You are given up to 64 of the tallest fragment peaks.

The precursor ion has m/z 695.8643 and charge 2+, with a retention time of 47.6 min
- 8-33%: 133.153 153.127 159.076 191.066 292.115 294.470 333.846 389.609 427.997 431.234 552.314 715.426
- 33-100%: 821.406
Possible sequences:
1. AGASLGIPGLYVTGD | weak, 60%
Annotated peaks: 191.066 -> y2; 292.115 -> y3; 821.406 -> y8; 552.314 -> b7-H2O; 159.076 -> int. AS

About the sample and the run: Origin (species): Ferrimicrobium acidiphilum DSM 19497. The sample: strain: DSM 19497; material: cells. Digested with trypsin. The measurements used Orbitrap Fusion as the mass spectrometer and HCD for fragmentation.